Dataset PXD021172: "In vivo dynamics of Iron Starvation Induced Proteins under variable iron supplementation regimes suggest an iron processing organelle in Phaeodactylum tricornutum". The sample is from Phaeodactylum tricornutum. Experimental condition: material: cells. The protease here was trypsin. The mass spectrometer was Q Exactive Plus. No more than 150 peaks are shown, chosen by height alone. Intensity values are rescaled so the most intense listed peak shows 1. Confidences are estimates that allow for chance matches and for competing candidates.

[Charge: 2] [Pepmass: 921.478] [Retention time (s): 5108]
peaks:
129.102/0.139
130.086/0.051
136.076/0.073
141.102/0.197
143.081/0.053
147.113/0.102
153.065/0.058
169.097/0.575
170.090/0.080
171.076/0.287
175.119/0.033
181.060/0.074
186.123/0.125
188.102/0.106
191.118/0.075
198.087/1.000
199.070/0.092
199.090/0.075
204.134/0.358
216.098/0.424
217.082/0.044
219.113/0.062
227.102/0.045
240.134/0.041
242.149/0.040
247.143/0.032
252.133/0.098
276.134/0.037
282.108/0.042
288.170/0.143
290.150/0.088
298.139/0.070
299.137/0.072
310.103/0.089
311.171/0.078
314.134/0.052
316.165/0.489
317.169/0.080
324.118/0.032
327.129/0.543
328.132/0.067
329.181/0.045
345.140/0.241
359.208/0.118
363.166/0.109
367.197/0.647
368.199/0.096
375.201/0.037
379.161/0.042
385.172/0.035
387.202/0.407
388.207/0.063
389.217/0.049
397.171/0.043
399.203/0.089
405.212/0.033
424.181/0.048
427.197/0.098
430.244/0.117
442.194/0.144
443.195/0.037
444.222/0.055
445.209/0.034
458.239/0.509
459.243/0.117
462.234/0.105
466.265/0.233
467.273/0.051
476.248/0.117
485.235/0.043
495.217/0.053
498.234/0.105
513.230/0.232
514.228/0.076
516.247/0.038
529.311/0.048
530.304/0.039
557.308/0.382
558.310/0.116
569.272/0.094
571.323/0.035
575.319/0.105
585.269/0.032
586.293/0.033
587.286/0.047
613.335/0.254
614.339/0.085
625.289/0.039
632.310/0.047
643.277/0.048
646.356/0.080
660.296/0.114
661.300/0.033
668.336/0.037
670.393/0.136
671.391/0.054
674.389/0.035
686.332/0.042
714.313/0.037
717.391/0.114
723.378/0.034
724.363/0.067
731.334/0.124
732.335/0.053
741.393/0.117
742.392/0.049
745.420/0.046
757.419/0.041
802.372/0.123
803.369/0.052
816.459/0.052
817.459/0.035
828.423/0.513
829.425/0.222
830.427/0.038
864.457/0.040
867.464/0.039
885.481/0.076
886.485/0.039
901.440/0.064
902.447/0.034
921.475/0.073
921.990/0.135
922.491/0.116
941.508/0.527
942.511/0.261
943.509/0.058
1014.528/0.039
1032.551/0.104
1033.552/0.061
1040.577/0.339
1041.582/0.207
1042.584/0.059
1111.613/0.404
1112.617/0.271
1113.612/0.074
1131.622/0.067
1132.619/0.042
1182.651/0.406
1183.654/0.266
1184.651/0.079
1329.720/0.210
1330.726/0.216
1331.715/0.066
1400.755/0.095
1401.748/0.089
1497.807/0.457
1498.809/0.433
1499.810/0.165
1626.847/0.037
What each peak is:
ion	m/z
y_1 +K	147.113
y_2 +G	204.134
y_3 +Y	367.197
y_4 +V	466.265
y_5 +F	613.335
y_6 +Q	741.393
y_7 +S	828.423
y_8 +L	941.508
y_9 +V	1040.577
y_10 +A	1111.613
y_11 +A	1182.651
y_12 +F	1329.720
y_13 +A	1400.755
y_14 +P	1497.807
y_15 +E	1626.847
b_2 +[Carbamidomethyl]-AS	216.098
b_3 +E	345.140
b_4 +P	442.194
b_5 +A	513.230
b_6 +F	660.296
b_7 +A	731.334
b_8 +A	802.372
b_9 +V	901.440
b_10 +L	1014.528
y_1-H2O	129.102
y_1-NH3	130.086
y_2-H2O	186.123
y_6-NH3	724.363
b_2-H2O	198.087
b_3-H2O	327.129
b_4-H2O	424.181
b_5-H2O	495.217
a_2	188.102
a_5	485.235
prec^2	921.475
internal PA-CO	141.102
internal AA	143.081
internal PA	169.097
internal AF-CO	191.118
internal SE-H2O	199.070
internal SE	217.082
internal AF	219.113
internal EP	227.102
internal AAV	242.149
internal FV	247.143
internal QF	276.134
internal AFA	290.150
internal EPA	298.139
internal LSQ-H2O	311.171
internal SEP	314.134
internal PAF	316.165
internal LSQ	329.181
internal SQF	363.166
internal QFV	375.201
internal SEPA	385.172
internal PAFA	387.202
internal FAAV	389.217
internal EPAF	445.209
internal PAFAA	458.239
internal SQFV	462.234
internal LSQF	476.248
internal PAFAAV	557.308
immonium Y	136.076
b_2-H2O M+1	199.090
internal PAF M+1	317.169
b_3-H2O M+1	328.132
y_3 M+1	368.199
internal PAFA M+1	388.207
b_4 M+1	443.195
internal PAFAA M+1	459.243
internal PAFAAV M+1	558.310
y_5 M+1	614.339
b_6 M+1	661.300
b_7 M+1	732.335
y_6 M+1	742.392
b_8 M+1	803.369
y_7 M+1	829.425
y_7 M+2	830.427
b_9 M+1	902.447
y_8 M+1	942.511
y_8 M+2	943.509
y_9 M+1	1041.582
y_9 M+2	1042.584
y_10 M+1	1112.617
y_10 M+2	1113.612
y_11 M+1	1183.654
y_11 M+2	1184.651
y_12 M+1	1330.726
y_13 M+1	1401.748
y_14 M+1	1498.809
y_14 M+2	1499.810
Top hit: [Carbamidomethyl]-ASEPAFAAVLSQFVYGK, probability 70%; alternatively anything else, probability 30%